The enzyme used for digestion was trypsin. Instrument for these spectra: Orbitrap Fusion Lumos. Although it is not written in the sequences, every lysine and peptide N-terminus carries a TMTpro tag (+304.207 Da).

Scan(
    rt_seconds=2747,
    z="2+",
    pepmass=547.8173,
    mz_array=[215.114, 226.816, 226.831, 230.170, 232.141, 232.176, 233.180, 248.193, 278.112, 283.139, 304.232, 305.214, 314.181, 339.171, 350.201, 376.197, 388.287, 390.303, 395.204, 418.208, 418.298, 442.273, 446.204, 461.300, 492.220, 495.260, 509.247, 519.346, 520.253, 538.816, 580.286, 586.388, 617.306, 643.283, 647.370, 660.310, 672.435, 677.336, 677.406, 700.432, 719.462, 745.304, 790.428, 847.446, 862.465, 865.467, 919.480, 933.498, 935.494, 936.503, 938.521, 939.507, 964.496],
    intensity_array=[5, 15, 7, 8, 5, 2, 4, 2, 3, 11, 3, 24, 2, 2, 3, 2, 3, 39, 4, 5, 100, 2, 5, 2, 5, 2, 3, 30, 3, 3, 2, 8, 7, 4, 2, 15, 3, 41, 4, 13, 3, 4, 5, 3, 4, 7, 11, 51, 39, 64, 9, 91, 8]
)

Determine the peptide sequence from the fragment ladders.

The precursor, m/z 547.8173 with charge state 2+, has neutral mass 1093.620 Da.

y ions in order from the C-terminus, measured from water plus a proton (19.018):
y2 232.141: +213.123 = a gap that could be G + R, or N + V
y3 395.204: +163.063 = Y
y4 509.247: +114.043 = N
y5 580.286: +71.039 = A
y6 677.336: +97.050 = P
The whole peptide (MH+) lies 417.29 above the last y ion, matching L/I with the terminal +304.21

b ions: N-terminus first, starting mass one proton (1.007):
b1 418.298: +417.291 = L/I with the terminal +304.21
b3 586.388: +168.090 = a gap that could be A + P
b4 700.432: +114.044 = N
The whole peptide (MH+ - H2O) lies 376.18 above the last b ion, matching an unassigned stretch

What the steps support is LPANY(213.123 Da); they leave the rest open. L is written for L/I.

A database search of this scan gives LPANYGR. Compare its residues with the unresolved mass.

GR weighs 213.123, for the gap of 213.123.
Calculated mass 1093.620 Da; observed 1093.620 Da.

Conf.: 99%
Peaks accounted for: y(2)-NH3 at 215.11 | y(2) at 232.14 | int. PAN at 283.14 | whole tag at 305.21 | y(6)^2 at 339.17 | a(1) at 390.30 | y(3) at 395.20 | b(1) at 418.30 | int. PANY at 446.20 | y(4)-NH3 at 492.22 | y(4) at 509.25 | p-H2O^2 at 538.82 | y(5) at 580.29 | b(3) at 586.39 | y(6)-NH3 at 660.31 | a(4) at 672.44 | y(6) at 677.34 | b(4) at 700.43